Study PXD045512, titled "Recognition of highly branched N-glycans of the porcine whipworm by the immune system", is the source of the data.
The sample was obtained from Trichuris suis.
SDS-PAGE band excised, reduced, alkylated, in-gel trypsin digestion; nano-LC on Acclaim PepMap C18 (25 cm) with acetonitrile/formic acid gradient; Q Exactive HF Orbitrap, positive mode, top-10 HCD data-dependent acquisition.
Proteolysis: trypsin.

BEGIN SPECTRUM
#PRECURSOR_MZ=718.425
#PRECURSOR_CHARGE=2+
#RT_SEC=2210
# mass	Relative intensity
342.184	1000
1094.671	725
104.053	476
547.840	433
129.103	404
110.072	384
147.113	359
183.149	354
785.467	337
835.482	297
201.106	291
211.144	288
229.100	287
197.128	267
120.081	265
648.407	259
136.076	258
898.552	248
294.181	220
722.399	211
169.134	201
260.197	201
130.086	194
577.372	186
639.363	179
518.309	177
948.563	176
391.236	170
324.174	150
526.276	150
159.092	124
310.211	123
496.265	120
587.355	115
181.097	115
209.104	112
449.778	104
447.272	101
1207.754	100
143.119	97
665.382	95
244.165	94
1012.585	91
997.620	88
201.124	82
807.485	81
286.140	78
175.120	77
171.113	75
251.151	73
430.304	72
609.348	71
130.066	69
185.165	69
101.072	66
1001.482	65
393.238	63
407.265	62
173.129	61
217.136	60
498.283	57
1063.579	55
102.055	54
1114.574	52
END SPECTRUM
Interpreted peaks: 147.113 [y1 +K], 260.197 [y2 +L], 430.304 [y4 +GI], 577.372 [y5 +F], 648.407 [y6 +A], 785.467 [y7 +H], 393.238 [y7++], 898.552 [y8 +I], 449.778 [y8++], 997.620 [y9 +V], 1094.671 [y10 +P], 547.840 [y10++], 1207.754 [y11 +L], 229.100 [b2 +MP], 342.184 [b3 +L], 1063.579 [b10], 129.103 [y1-H2O], 130.086 [y1-NH3], 324.174 [b3-H2O], 201.106 [a2], 169.134 [internal PV-CO], 183.149 [internal PL-CO], 197.128 [internal PV], 209.104 [internal HA], 211.144 [internal PL], 251.151 [internal IH], 310.211 [internal LPV], 407.265 [internal PLPV], 447.272 [internal PVIH], 518.309 [internal PVIHA], 665.382 [internal PVIHAF], 104.053 [imm(M)], 110.072 [imm(H)], 120.081 [imm(F)]
Matches:
* MPLPVIHAFGILK | confident, 99%
Modified residues: none
Formula: C70H114N16O14S
Theoretical neutral mass: 1434.8421 Da
Cleavages seen: 11 of 12
Protein's organism: Trichuris suis
Precursor neutral mass: 1434.835 Da
Residues the ladder does not order: M1-P2
Probable second peptide in the scan: GIDIQQVSVVINYDIPHSR, 3+, precursor 718.38. Ions: 171.113 [b2], 175.120 [y1], 286.140 [b3], 496.265 [y4], 609.348 [y5], 1001.482 [y8]